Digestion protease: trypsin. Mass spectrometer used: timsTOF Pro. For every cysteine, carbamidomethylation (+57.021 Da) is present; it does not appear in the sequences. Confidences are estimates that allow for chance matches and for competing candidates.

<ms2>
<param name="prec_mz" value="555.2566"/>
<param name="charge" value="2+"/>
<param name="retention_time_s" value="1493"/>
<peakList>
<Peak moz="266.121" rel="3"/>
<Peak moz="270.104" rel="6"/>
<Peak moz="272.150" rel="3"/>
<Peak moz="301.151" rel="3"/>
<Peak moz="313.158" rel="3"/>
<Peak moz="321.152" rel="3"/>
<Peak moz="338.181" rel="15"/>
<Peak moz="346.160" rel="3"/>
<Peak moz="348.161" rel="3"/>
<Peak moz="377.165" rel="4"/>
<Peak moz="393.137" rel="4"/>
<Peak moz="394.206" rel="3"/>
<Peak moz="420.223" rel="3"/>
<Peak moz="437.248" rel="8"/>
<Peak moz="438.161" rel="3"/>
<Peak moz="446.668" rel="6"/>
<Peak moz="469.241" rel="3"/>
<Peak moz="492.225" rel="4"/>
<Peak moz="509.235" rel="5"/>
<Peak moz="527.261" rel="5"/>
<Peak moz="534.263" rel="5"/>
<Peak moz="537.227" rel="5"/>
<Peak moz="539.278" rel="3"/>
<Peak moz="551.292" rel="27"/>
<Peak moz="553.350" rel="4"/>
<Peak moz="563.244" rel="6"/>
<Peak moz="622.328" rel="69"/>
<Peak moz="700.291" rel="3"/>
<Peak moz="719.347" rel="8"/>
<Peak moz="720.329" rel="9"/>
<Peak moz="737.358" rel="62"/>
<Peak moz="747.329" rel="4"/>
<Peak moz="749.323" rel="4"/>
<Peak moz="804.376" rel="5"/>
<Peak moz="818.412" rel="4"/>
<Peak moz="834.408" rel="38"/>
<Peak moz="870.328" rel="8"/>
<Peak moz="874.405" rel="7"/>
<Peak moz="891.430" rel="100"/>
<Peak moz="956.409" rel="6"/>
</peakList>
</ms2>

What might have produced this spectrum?
#1 SMGPDANVYR [99%]

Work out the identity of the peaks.
y2-NH3 321.152; y2 338.181; y3-NH3 420.223; y3 437.248; y4-NH3 534.263; y4 551.292; y5 622.328; y6-H2O 719.347; y6-NH3 720.329; y6 737.358; y7 834.408; y8-NH3 874.405; y8 891.430

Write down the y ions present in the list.
y2, y3, y4, y5, y6, y7 and y8.

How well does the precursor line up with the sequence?
m/z (calc) = 555.2558; error = +1.4 ppm.

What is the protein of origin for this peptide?
NAD(P)(+)--arginine ADP-ribosyltransferase (LOC110534351, A0A8C7P647, Oncorhynchus mykiss), residues 144 to 153.

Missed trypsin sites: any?
Missed cleavages: none.